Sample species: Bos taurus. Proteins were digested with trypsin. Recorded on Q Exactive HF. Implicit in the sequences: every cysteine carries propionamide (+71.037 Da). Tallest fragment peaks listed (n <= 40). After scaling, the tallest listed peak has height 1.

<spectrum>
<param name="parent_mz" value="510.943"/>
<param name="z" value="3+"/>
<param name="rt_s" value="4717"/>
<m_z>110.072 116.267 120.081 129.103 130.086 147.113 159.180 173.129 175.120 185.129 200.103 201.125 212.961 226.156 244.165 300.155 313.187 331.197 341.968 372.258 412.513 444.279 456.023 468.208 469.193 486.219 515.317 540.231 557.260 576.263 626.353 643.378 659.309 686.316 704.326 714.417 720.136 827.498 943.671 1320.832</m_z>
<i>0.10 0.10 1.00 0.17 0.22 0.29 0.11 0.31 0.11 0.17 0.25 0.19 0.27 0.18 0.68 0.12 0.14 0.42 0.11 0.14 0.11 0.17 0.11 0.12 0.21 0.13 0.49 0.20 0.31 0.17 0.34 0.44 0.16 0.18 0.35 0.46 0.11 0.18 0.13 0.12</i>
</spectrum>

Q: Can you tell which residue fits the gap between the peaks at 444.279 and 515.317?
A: The peaks are 71.038 apart, matching alanine (A) with residue mass 71.037.

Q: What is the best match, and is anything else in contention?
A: {"QELDAFLAQALSPK": "99%"}

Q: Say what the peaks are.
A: F immonium = 120.081 | y1-H2O = 129.103 | y1-NH3 = 130.086 | y1 = 147.113 | int(LS-CO) = 173.129 | int(LA) = 185.129 | int(AQ) = 200.103 | int(LS) = 201.125 | y2-H2O = 226.156 | y2 = 244.165 | int(LDA) = 300.155 | y3-H2O = 313.187 | y3 = 331.197 | y4 = 444.279 | b4-H2O = 468.208 | b4-NH3 = 469.193 | b4 = 486.219 | y5 = 515.317 | b5-NH3 = 540.231 | b5 = 557.260 | y6-NH3 = 626.353 | y6 = 643.378 | b6-H2O = 686.316 | b6 = 704.326 | y7 = 714.417 | y8 = 827.498

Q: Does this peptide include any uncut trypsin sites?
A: Zero.

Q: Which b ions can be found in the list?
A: b4, b5 and b6.

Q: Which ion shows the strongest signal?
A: It is F immonium at m/z 120.081: the immonium ion of phenylalanine.

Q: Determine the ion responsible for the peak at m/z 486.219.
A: That peak, m/z 486.219, is b4: the first 4 residues (QELD), charge 1+.